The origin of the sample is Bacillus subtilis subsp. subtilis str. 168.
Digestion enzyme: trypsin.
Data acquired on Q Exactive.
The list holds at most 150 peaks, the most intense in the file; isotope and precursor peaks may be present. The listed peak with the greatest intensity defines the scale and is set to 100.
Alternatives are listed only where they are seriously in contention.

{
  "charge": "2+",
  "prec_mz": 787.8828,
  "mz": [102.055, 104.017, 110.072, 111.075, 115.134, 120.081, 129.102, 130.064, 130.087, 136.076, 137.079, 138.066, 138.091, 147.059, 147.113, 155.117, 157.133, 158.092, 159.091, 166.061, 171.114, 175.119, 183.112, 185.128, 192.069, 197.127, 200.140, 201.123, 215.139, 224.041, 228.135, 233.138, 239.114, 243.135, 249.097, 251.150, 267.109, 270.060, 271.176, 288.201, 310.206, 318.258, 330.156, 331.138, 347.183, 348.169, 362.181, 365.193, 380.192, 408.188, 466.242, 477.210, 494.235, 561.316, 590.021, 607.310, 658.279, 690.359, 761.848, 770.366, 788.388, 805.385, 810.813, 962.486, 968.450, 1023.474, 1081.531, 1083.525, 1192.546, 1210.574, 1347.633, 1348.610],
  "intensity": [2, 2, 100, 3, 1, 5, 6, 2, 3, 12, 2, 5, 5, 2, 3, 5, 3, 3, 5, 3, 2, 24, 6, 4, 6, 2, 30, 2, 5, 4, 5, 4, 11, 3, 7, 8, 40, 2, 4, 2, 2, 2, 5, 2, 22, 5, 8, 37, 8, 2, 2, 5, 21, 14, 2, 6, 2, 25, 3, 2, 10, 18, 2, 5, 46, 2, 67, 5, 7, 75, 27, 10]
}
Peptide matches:
1. NLHELYDESWLR 0.99
Modified residues: none
Formula: C71H103N19O22
Monoisotopic mass: 1573.7525 Da
Precursor mass error: -0.9 ppm
Bonds covered: 9 of 11
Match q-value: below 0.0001
From protein: Type II methyltransferase M1.BsuMI (ydiO, O34939)
Position in protein: 59-70
Observed mass: 1573.751 Da
Order not fixed by the main ion series: N1-L2, S9-W10
Peak assignments: imm E = 102.055, imm H = 110.072, imm H iso1 = 111.075, imm Y = 136.076, imm Y iso1 = 137.079, y1-NH3 = 158.092, imm W = 159.091, y1 = 175.119, a2 = 200.140, internal-EL-CO = 215.139, b2 = 228.135, internal-HE-CO = 239.114, internal-EL = 243.135, internal-HE-H2O = 249.097, internal-LH = 251.150, internal-HE = 267.109, y2-NH3 = 271.176, y2 = 288.201, b3-H2O = 347.183, b3-NH3 = 348.169, internal-LHE-H2O = 362.181, b3 = 365.193, internal-LHE = 380.192, a4 = 466.242, b4-NH3 = 477.210, b4 = 494.235, y4 = 561.316, y5 = 690.359, y6 = 805.385, y7 = 968.450, y8 = 1081.531, y9 = 1210.574, y10 = 1347.633